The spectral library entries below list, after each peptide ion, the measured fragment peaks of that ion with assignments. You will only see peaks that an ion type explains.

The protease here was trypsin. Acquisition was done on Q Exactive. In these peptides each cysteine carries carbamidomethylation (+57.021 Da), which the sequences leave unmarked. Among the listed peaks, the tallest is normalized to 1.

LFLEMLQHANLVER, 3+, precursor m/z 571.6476
158.093 / 0.08 y1-NH3
175.119 / 0.31 y1
233.165 / 1.00 a2
261.160 / 0.42 b2
304.163 / 0.06 y2
374.175 / 0.17 int. LEM
390.203 / 0.11 int. FLE
403.231 / 0.08 y3
419.732 / 0.10 y7++
605.820 / 0.06 y10++
630.359 / 0.18 y5
661.340 / 0.06 y11-H2O++
701.397 / 0.41 y6
726.884 / 0.11 y12++
838.454 / 0.57 y7
949.490 / 0.09 y8-NH3
966.512 / 0.32 y8
1079.594 / 0.11 y9
1210.629 / 0.07 y10
How sure: very high, 99%

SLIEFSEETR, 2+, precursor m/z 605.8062
158.092 / 0.05 y1-NH3
173.129 / 1.00 a2
175.119 / 0.30 y1
183.114 / 0.05 b2-H2O
189.087 / 0.08 int. SE-CO
199.072 / 0.04 int. SE-H2O
199.181 / 0.10 int. LI-CO
201.124 / 0.76 b2
207.113 / 0.08 int. FS-CO
215.139 / 0.39 int. IE-CO
217.081 / 0.05 int. SE
227.176 / 0.05 int. LI
235.107 / 0.06 int. FS
243.134 / 0.32 int. IE
276.167 / 0.24 y2
314.208 / 0.15 b3
405.212 / 0.10 y3
443.252 / 0.04 b4
534.252 / 0.10 y4
621.284 / 0.42 y5
750.348 / 0.05 y6-H2O
751.331 / 0.06 y6-NH3
768.354 / 0.92 y6
879.384 / 0.14 y7-H2O
897.397 / 0.75 y7
992.474 / 0.05 y8-H2O
1010.480 / 0.58 y8
How sure: very high, 99%

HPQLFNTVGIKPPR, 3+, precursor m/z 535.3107
158.093 / 0.19 y1-NH3
175.120 / 0.84 y1
235.119 / 0.30 b2
258.145 / 0.15 int. TVG
272.171 / 0.17 y2
339.206 / 0.12 int. PQL
345.168 / 0.24 b3-H2O
352.198 / 0.20 y3-NH3
369.226 / 0.91 y3
476.264 / 0.17 b4
497.321 / 0.34 y4
623.332 / 0.14 b5
667.428 / 1.00 y6
737.378 / 0.16 b6
766.499 / 0.16 y7
820.411 / 0.17 b7-H2O
838.421 / 0.15 b7
How sure: very high, 99%

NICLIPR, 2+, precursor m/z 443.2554
158.093 / 0.03 y1-NH3
175.119 / 0.15 y1
199.181 / 0.03 int. LI-CO
200.140 / 0.79 a2
211.108 / 0.01 b2-NH3
227.176 / 0.01 int. LI
228.135 / 0.10 b2
246.128 / 0.13 int. IC-CO
254.161 / 0.01 y2-H2O
255.146 / 0.24 y2-NH3
272.172 / 0.28 y2
274.122 / 0.14 int. IC
329.688 / 0.02 y5++
368.231 / 0.03 y3-NH3
371.139 / 0.02 b3-NH3
385.256 / 0.17 y3
387.207 / 0.04 int. ICL
388.165 / 0.06 b3
498.341 / 0.31 y4
641.347 / 0.04 y5-NH3
658.371 / 1.00 y5
771.455 / 0.03 y6
How sure: very high, 99%